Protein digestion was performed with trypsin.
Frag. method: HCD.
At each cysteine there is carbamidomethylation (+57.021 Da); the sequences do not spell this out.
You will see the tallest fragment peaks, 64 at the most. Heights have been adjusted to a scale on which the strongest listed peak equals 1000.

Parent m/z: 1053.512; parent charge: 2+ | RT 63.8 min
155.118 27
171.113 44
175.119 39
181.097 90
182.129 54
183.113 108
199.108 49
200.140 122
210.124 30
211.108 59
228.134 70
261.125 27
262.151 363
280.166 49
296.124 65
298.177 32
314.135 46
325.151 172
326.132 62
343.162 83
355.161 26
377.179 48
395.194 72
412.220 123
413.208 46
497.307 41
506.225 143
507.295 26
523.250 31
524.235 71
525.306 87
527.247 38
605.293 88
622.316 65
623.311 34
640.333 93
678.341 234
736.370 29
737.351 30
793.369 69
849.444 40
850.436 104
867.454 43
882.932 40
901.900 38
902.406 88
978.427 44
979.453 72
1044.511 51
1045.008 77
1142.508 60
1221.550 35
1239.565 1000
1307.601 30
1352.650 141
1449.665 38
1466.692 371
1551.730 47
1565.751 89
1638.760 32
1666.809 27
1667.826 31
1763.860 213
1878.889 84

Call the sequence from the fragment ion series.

The precursor sits at m/z 1053.512 with charge 2+, so the neutral mass is 2105.009 Da.

y ladder from the C-terminus, baseline water + proton = 19.018:
y1 175.119: +156.101 = R
y2 262.151: +87.032 = S
y3 377.179: +115.028 = D
y? 678.341: +301.162 = residues not identified by this step
y? 793.369: +115.028 = D
y? 979.453: +186.084 = W
y? 1142.508: +163.055 = Y
y? 1239.565: +97.057 = P
y? 1352.650: +113.085 = L/I
y? 1466.692: +114.042 = N
y? 1565.751: +99.059 = V
y? 1666.809: +101.058 = T
y? 1763.860: +97.051 = P
y? 1878.889: +115.029 = D
Step from the last y ion to MH+: 227.13 = a mass that would fit A + R, or L/I + N, or Q + V

In the b series, reading runs from the N-terminus and begins at a proton (1.007):
b2 228.134: +227.127 = a mass that would fit A + R, or L/I + N, or Q + V
b3 343.162: +115.028 = D
b? 640.333: +297.171 = residues not identified by this step
b? 867.454: +227.121 = a mass that would fit A + R, or L/I + N, or Q + V

Partial sequence: [227.127]DPTVNLPYWD[301.162]DSR. Mass does not tell L from I, so L stands for either.

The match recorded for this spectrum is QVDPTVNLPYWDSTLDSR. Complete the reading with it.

QV weighs 227.127, for the gap of 227.127.
STL weighs 301.164, for the gap of 301.162.
Its calculated mass is 2105.007 Da, and the precursor gives 2105.009.

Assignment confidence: secure, 99%
Labelled peaks: 175.119 is y1 +R | 262.151 is y2 +S | 377.179 is y3 +D | 678.341 is y6 +STL | 793.369 is y7 +D | 979.453 is y8 +W | 1142.508 is y9 +Y | 1239.565 is y10 +P | 1352.650 is y11 +L | 1466.692 is y12 +N | 1565.751 is y13 +V | 1666.809 is y14 +T | 1763.860 is y15 +P | 1878.889 is y16 +D | 228.134 is b2 +QV | 343.162 is b3 +D | 640.333 is b6 +PTV | 867.454 is b8 +NL | 1221.550 is y10-H2O | 1449.665 is y12-NH3 | 210.124 is b2-H2O | 211.108 is b2-NH3 | 325.151 is b3-H2O | 326.132 is b3-NH3 | 523.250 is b5-H2O | 524.235 is b5-NH3 | 622.316 is b6-H2O | 736.370 is b7-H2O | 737.351 is b7-NH3 | 849.444 is b8-H2O | 850.436 is b8-NH3 | 200.140 is a2 | 1044.511 is parent-H2O²⁺ | 1045.008 is parent-NH3²⁺ | 171.113 is internal-PT-CO | 181.097 is internal-PT-H2O | 199.108 is internal-PT | 261.125 is internal-PY | 280.166 is internal-PTV-H2O | 296.124 is internal-DPT-H2O | 298.177 is internal-PTV | 314.135 is internal-DPT | 412.220 is internal-PTVN | 525.306 is internal-PTVNL | 1667.826 is y14 M+1